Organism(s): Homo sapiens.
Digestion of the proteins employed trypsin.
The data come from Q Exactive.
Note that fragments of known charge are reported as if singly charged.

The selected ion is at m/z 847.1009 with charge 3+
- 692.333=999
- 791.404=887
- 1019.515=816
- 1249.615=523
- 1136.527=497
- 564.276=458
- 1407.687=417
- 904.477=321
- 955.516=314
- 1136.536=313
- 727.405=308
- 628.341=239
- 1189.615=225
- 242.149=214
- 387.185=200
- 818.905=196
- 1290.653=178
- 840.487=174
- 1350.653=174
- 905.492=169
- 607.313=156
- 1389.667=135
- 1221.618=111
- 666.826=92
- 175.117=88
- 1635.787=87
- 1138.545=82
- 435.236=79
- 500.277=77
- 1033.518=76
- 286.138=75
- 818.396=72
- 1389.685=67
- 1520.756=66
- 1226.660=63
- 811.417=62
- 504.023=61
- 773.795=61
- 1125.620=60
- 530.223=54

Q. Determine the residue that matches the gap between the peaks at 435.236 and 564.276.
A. The gap is 129.040, which matches glutamate (E), residue mass 129.043.

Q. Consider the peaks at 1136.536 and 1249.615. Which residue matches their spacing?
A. Spacing 113.079 -> leucine or isoleucine (L/I), residue mass 113.084.

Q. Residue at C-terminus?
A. Arginine [R].

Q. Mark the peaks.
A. 175.117 is y1+; 435.236 is y3+; 564.276 is y4+; 692.333 is y5+; 791.404 is y6+; 1019.515 is y8+; 1189.615 is y10+; 1290.653 is y11+; 242.149 is b2+; 607.313 is b5+; 904.477 is b8+; 1033.518 is b9+; 1136.536 is b10+; 1249.615 is b11+; 1350.653 is b12+; 1407.687 is b13+; 1520.756 is b14+; 1635.787 is b15+; 818.396 is b15++; 500.277 is y4-CH4SO+; 727.405 is y6-CH4SO+; 840.487 is y7-CH4SO+; 955.516 is y8-CH4SO+; 1125.620 is y10-CH4SO+; 1226.660 is y11-CH4SO+; 666.826 is b12-H2O++; 1389.685 is b13-H2O+; 1221.618 is a11+; 286.138 is internal-GLD; 387.185 is internal-TGLD; 530.223 is internal-PVTEC

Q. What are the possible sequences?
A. LQVEHPVTECITGLDLVQEM(ox)IR (confidence 0.99)

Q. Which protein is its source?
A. Propionyl-CoA carboxylase alpha chain, mitochondrial (PCCA, P05165), residues 354 to 375.

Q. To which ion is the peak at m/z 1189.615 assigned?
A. Ion y10+ is the peak at m/z 1189.615: the last 10 residues (GLDLVQEMIR), charge 1+.

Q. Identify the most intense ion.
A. The ion y5+ gives the peak at m/z 692.333; it corresponds to the last 5 residues (QEMIR), charge 1+.

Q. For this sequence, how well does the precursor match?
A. Theory gives m/z 847.1013; the error is then -0.5 ppm.